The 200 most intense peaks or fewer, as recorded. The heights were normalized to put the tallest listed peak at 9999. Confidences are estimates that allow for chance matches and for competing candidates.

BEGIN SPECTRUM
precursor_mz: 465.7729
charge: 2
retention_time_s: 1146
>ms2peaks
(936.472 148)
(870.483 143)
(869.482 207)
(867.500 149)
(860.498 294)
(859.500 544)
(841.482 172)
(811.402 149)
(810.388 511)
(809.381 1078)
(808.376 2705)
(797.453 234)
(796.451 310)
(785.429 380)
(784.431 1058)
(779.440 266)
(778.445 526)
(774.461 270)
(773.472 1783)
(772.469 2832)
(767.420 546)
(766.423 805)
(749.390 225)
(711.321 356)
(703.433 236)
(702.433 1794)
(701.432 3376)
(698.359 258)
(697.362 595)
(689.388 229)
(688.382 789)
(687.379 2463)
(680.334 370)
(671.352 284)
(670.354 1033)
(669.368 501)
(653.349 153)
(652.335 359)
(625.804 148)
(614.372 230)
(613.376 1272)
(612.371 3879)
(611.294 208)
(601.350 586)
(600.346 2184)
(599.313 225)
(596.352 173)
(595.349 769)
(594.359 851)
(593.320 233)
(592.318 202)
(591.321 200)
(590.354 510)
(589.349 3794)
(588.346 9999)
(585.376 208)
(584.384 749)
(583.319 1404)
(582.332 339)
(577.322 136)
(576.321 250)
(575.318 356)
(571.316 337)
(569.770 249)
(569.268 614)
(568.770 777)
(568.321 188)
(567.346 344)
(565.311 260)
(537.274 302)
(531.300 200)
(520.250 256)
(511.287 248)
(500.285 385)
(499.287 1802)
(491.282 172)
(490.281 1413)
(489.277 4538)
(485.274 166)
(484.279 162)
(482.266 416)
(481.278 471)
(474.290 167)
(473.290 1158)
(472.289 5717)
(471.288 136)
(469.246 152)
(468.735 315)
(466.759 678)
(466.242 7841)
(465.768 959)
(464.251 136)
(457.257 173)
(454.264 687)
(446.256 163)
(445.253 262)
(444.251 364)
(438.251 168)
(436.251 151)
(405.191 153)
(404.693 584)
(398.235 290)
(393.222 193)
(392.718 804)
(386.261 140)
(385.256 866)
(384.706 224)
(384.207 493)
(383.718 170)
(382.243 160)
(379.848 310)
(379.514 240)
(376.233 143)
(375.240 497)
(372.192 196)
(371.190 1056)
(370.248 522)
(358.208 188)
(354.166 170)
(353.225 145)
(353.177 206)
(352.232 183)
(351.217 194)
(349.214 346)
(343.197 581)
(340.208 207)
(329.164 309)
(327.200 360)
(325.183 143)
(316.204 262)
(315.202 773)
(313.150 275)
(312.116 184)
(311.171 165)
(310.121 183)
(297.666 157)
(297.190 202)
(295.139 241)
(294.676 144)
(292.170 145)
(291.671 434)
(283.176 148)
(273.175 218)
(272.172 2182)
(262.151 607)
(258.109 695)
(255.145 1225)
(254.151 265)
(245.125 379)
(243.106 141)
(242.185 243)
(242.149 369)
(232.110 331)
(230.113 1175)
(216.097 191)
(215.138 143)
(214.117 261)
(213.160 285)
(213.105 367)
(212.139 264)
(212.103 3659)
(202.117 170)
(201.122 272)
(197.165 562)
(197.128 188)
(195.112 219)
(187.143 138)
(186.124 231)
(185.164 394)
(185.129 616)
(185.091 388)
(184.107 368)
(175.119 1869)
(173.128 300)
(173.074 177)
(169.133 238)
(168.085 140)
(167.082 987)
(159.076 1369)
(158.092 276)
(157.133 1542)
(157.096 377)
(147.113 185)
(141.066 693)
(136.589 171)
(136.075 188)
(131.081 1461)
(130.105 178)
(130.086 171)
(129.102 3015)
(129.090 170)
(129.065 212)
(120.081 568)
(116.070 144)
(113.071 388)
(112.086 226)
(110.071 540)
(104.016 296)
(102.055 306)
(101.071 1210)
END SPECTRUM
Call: ASAIVNLSR, probability 0.99
Modifications: none; Formula: C39H71N13O13; Calculated mass: 929.5294 Da; Matched intensity: 34%; Backbone bonds with an ion: 7 of 8; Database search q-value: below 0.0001; Source protein: Endonuclease III (nth, B2UP17); Residues the ladder does not order: N6-L7
Assignments: R-NH3 immonium 112.086, a2 131.081, b2-H2O 141.066, y1-NH3 158.092, b2 159.076, y1 175.119, a3 202.117, b3-H2O 212.103, b3-H2O isotope 213.105, b3 230.113, y2-NH3 245.125, y2 262.151, y5(2+) 294.676, a4 315.202, a4 isotope 316.204, b4-H2O 325.183, internal IVN 327.200, b4 343.197, y6(2+) 351.217, y3-NH3 358.208, precursor-NH3(2+) 457.257, y4 489.277, y4 isotope 490.281, y4 2nd isotope 491.282, y5-NH3 571.316, y5 588.346, y5 isotope 589.349, y5 2nd isotope 590.354, y6 701.432, y6 isotope 702.433, y6 2nd isotope 703.433, y7 772.469, y7 isotope 773.472, y8-H2O 841.482, y8 859.500, y8 isotope 860.498
Likely also present: KLQELPSQSLPR [z=3] - b2 242.185, y2 272.172, b3 370.248, y3 385.256, y4 472.289, b4 499.287, y5 600.346, b5 612.371, y6 687.379, y7 784.431, b7 796.451

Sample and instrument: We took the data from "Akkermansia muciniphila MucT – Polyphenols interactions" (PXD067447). The sample was taken from Akkermansia muciniphila ATCC BAA-835. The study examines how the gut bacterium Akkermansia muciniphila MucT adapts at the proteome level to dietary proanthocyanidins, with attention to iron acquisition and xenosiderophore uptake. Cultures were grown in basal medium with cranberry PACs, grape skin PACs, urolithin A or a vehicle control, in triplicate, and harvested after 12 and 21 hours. Experimental condition: strain: MucT (ATCC BAA-835); material: cells; medium: basal medium; treatment: vehicle control; time: 12 h. The digesting enzyme was trypsin. MS/MS on Orbitrap Exploris 480, fragmentation by HCD.